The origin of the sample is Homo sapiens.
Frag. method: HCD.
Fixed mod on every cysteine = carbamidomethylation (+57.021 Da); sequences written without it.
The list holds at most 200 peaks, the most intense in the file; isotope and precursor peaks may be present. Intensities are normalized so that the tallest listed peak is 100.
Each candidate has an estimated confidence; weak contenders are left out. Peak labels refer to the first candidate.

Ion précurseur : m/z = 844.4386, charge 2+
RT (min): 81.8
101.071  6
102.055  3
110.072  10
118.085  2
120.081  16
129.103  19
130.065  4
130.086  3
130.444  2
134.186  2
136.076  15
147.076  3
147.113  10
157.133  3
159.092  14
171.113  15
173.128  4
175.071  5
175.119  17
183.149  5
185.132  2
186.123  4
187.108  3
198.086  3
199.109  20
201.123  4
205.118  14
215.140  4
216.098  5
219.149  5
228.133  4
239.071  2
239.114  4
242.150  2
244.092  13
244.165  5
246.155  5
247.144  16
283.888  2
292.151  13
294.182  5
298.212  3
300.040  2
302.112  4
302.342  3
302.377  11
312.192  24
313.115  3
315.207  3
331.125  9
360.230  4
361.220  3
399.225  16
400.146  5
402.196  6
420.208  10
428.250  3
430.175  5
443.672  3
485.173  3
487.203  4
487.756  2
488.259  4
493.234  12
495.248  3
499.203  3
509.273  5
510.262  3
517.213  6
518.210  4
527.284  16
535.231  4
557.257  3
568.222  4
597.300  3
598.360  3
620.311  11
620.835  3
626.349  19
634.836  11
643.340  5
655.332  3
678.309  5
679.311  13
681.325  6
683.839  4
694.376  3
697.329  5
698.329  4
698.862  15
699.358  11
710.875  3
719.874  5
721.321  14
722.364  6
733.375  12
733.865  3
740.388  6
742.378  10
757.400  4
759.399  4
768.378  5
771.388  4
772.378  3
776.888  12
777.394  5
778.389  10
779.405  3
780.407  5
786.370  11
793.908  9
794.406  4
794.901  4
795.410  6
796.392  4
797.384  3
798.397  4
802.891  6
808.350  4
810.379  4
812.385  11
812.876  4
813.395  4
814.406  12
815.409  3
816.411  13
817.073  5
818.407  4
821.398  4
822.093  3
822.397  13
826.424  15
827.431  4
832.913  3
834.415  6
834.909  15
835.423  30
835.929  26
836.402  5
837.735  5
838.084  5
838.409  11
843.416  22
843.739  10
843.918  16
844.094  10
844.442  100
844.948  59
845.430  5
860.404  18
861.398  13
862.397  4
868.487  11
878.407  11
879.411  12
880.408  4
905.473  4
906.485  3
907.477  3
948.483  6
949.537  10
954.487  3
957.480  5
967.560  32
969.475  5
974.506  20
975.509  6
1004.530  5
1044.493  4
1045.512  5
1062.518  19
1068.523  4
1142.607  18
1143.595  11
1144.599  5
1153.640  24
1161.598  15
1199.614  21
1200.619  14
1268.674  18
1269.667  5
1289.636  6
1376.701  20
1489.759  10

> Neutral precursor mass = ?
1686.863 Da = 2 × (m/z − 1.00728).

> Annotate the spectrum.
118.09: y1
205.12: y2
292.15: y3
420.21: y4
535.23: y5
721.32: y6
948.48: y8
1062.52: y9
1161.60: y10
1289.64: y11
1376.70: y12
1489.76: y13
793.91: y14++
199.11: b2
312.19: b3
399.23: b4
527.28: b5
626.35: b6
740.39: b7
868.49: b8
967.56: b9
1153.64: b10
1268.67: b11
634.84: b11++
698.86: b12++
742.38: b13++
187.11: y2-H2O
402.20: y4-H2O
518.21: y5-NH3
1044.49: y9-H2O
1045.51: y9-NH3
1143.60: y10-H2O
294.18: b3-H2O
509.27: b5-H2O
510.26: b5-NH3
949.54: b9-H2O
733.38: b13-H2O++
733.87: b13-NH3++
776.89: b14-H2O++
171.11: a2
598.36: a6
835.42: parent-H2O++
844.44: parent++
147.08: int. SS-CO
173.13: int. LS-CO
175.07: int. SS
198.09: int. SQ-H2O
201.12: int. LS
216.10: int. SQ
228.13: int. QV
244.09: int. DQ
302.11: int. WD
313.12: int. DQS-H2O
331.13: int. DQS
428.25: int. LSQV
430.18: int. WDQ
101.07: imm Q
159.09: imm W
699.36: b12++ 13C
777.39: b14-H2O++ 13C
794.41: y14++ 13C
794.90: y14++ 13C2
795.41: y14++ 13C3
835.93: parent-H2O++ 13C
844.95: parent++ 13C
1144.60: y10-H2O 13C
1269.67: b11 13C

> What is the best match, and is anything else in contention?
  TPLSQVNKVWDQSSV (99%)

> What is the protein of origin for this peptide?
Citron Rho-interacting kinase (CIT, O14578), residues 2013 to 2027.

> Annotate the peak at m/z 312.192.
The ion at m/z 312.192 is b3, corresponding to the first 3 residues (TPL), charge 1+.